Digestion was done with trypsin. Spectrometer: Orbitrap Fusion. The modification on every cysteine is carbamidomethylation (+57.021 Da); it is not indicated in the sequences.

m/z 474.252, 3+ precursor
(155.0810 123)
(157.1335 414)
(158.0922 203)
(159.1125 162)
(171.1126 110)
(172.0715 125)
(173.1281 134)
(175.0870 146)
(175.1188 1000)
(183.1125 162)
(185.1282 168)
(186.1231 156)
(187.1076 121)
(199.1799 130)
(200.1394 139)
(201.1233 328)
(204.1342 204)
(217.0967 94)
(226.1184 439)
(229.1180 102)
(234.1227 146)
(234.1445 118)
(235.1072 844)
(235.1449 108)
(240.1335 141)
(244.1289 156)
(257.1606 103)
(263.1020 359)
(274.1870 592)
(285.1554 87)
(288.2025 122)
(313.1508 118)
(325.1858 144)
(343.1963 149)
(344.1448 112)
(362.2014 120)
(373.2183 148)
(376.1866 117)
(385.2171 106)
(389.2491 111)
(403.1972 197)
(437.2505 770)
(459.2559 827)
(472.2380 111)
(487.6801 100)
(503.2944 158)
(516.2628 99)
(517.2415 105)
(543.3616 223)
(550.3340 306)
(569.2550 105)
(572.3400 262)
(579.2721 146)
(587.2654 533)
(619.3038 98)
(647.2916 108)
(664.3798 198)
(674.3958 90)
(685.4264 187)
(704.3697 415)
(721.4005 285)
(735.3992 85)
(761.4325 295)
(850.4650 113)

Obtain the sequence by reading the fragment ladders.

The neutral mass of the precursor (m/z 474.252, 3+) is 1419.734 Da.

For the y series, read from the C-terminus and start from water plus a proton (19.018):
y1 175.1188: +156.1010 = R
y2 274.1870: +99.0682 = V
y3 437.2505: +163.0635 = Y
y4 550.3340: +113.0835 = L/I
y5 664.3798: +114.0458 = N
y6 721.4005: +57.0207 = G
MH+ - last y ion: 699.34 = a gap (residues unknown)

From the N-terminus, the b series, with one proton (1.007) as its origin:
b2 244.1289: +243.1216 = a gap (could be D + K, or R + S, in either order)
b3 343.1963: +99.0674 = V
b4 472.2380: +129.0417 = E
b5 587.2654: +115.0274 = D

From b 587.2654, y 721.4005 and the neutral mass: 113.08 = L/I

From these steps alone: [243.1216]VEDLGNLYVR. Mass does not tell L from I, so L stands for either.

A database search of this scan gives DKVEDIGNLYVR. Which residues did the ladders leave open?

243.1216 Da is DK, whose residues add up to 243.122.
Whole peptide: calculated 1419.736 Da, measured 1419.734.

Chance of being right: 99%
Fragment ions: y1-NH3 158.0922, y1 175.1188, b2-H2O 226.1184, b2 244.1289, y2-NH3 257.1606, y2 274.1870, internal IGN 285.1554, b3-H2O 325.1858, b3 343.1963, internal VED 344.1448, y3 437.2505, b4 472.2380, y4 550.3340, b5-H2O 569.2550, b5 587.2654, y5 664.3798, y6-NH3 704.3697, y6 721.4005